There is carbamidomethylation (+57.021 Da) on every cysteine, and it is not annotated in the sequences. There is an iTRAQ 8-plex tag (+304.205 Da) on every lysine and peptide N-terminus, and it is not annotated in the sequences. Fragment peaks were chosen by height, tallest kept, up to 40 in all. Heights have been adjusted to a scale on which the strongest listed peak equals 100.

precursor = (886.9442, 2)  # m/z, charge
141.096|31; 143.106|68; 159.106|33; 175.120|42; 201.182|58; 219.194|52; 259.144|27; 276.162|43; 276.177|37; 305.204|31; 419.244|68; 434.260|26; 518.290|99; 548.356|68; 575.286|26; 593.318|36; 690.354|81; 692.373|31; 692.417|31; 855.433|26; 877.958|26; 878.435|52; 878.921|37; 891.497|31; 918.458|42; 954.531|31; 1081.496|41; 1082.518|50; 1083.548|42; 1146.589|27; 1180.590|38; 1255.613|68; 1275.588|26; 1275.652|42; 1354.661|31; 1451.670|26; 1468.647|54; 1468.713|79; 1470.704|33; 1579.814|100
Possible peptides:
1) NSSVYVEGDIETR, near certain, 99%
Elemental formula: C68[13C]7H121N20[15N]O28; Precursor mass error: -8.8 ppm; Matched intensity: 39%; Backbone bonds with an ion: 9 of 12; Precursor neutral mass: 1771.874 Da; Residues the ladder does not order: G8-D9, I10-E11
Fragment ions: {"175.120": "y1", "276.162": "y2", "518.290": "y4", "690.354": "y6", "918.458": "y8", "1081.496": "y9", "1180.590": "y10", "1354.661": "y12", "593.318": "b3", "954.531": "b6", "1083.548": "b7", "1255.613": "b9", "259.144": "y2-NH3", "877.958": "p-H2O 2+", "878.435": "p-NH3 2+"}

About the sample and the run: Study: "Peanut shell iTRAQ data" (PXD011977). The sample derives from Arachis hypogaea. Recorded for this sample: run type: fraction series; material: shell; extract: high-pH reversed-phase peptide fraction; itraq channels: mixed treatment conditions. The proteins were cleaved with trypsin. Recorded on TripleTOF 5600.